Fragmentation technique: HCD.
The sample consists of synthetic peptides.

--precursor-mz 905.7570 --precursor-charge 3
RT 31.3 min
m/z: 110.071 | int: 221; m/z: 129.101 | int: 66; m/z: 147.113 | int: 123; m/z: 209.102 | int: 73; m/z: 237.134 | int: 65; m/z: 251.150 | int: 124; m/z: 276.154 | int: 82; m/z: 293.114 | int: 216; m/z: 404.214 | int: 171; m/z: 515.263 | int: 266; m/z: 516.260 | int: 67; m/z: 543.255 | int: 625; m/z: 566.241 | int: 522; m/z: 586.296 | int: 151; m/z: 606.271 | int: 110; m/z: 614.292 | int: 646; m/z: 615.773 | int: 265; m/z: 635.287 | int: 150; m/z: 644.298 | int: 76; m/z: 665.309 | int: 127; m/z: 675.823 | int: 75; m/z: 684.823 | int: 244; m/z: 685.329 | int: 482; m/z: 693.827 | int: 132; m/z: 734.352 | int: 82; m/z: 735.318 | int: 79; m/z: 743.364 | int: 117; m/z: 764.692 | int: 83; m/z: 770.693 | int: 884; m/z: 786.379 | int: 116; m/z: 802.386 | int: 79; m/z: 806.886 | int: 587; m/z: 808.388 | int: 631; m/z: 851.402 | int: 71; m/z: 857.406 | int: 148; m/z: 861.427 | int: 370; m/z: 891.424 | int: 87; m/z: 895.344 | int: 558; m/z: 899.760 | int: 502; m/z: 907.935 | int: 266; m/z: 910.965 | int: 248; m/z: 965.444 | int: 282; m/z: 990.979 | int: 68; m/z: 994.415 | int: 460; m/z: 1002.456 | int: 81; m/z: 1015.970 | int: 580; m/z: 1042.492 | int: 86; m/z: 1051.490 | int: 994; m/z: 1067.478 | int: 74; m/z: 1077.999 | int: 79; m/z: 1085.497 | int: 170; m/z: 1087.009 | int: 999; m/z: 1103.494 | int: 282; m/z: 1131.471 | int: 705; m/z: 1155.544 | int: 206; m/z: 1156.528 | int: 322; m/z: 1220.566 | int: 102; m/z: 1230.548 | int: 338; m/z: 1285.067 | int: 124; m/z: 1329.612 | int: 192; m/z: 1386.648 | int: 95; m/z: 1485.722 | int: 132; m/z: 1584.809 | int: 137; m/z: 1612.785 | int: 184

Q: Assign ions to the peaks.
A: 147.113 [y1 +K]; 276.154 [y2 +E]; 404.214 [y3 +Q]; 606.271 [y5 +SD]; 735.318 [y6 +E]; 895.344 [y7 +C[+57.0215]]; 994.415 [y8 +V]; 1131.471 [y9 +H]; 566.241 [y9^2]; 1230.548 [y10 +V]; 615.773 [y10^2]; 1329.612 [y11 +V]; 665.309 [y11^2]; 806.886 [y14^2 +PSV]; 857.406 [y15^2 +T]; 907.935 [y16^2 +T]; 965.444 [y17^2 +D]; 1015.970 [y18^2 +T]; 1051.490 [y19^2 +A]; 1087.009 [y20^2 +A]; 1155.544 [y21^2 +H]; 770.693 [y21^3]; 808.388 [y22^3 +L]; 851.402 [y23^3 +E]; 293.114 [b2 +YE]; 543.255 [b4 +LH]; 614.292 [b5 +A]; 685.329 [b6 +A]; 786.379 [b7 +T]; 1002.456 [b9 +DT]; 1103.494 [b10 +T]; 644.298 [b12^2 +PS]; 1386.648 [b13 +V]; 693.827 [b13^2]; 1485.722 [b14 +V]; 743.364 [b14^2]; 1584.809 [b15 +V]; 861.427 [b16^2 +H]; 910.965 [b17^2 +V]; 990.979 [b18^2 +C[+57.0215]]; 1156.528 [b21^2 +ESD]; 1220.566 [b22^2 +Q]; 1285.067 [b23^2 +E]; 129.101 [y1-H2O]; 1042.492 [y19-H2O^2]; 1077.999 [y20-H2O^2]; 1085.497 [b10-H2O]; 635.287 [b12-H2O^2]; 684.823 [b13-H2O^2]; 734.352 [b14-H2O^2]; 515.263 [a4]; 586.296 [a5]; 899.760 [prec-H2O^3]; 209.102 [internal HA]; 237.134 [internal VH]; 251.150 [internal LH]; 110.071 [Imm-H]

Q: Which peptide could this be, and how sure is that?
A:
1) YELHAATDTTPSVVVHVC[+57.0215]ESDQEK [0.99]